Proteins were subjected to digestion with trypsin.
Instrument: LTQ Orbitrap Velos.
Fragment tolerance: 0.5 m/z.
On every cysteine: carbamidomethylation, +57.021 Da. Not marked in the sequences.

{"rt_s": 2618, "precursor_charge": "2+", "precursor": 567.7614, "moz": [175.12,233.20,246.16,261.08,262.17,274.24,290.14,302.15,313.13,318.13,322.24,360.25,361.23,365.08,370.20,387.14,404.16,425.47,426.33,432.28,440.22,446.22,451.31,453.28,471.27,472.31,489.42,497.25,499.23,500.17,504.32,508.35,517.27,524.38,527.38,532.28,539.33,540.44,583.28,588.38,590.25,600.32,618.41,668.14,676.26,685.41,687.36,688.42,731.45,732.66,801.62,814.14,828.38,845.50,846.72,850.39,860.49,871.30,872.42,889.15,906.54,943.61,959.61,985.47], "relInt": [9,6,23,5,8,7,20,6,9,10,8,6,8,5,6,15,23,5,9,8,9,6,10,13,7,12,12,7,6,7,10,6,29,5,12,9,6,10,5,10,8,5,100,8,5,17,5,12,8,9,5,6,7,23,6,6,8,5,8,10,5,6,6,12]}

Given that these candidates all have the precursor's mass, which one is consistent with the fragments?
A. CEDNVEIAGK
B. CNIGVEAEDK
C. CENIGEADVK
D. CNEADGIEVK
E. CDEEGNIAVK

Answer C: CENIGEADVK. Matched b and y ions per candidate: 5 for A, 2 for B, 10 for C, 6 for D and 2 for E.

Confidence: high, 99%
Ion assignments: {"246.16": "y2", "262.17": "a2", "290.14": "b2", "361.23": "y3", "387.14": "b3-NH3", "404.16": "b3", "432.28": "y4", "499.23": "b4-H2O", "500.17": "b4-NH3", "517.27": "b4", "600.32": "y6-H2O", "618.41": "y6", "685.41": "b6-H2O", "731.45": "y7", "828.38": "y8-NH3", "845.50": "y8", "871.30": "b8-H2O", "872.42": "b8-NH3"}